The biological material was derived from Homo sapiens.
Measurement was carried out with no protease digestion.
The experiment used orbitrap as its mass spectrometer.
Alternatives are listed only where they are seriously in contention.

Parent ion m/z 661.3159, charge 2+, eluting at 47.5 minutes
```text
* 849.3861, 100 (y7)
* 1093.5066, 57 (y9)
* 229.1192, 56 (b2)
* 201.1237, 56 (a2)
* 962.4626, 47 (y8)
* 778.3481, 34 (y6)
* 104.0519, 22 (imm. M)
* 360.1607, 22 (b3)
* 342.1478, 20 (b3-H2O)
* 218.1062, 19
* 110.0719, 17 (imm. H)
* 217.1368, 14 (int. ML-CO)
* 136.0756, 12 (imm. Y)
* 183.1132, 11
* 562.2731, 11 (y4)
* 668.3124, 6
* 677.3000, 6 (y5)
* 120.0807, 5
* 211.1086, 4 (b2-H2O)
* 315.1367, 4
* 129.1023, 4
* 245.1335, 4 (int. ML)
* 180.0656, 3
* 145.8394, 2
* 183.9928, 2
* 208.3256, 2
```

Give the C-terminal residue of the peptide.
Y (tyrosine).

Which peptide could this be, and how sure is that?
EVMLATDRSHY (0.99)

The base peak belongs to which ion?
m/z: 849.3861 | Ion: y7 | Description: the last 7 residues (ATDRSHY), charge 1+

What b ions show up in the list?
b2 and b3.

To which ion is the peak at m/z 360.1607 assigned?
m/z 360.1607 corresponds to b3, i.e. the first 3 residues (EVM), charge 1+.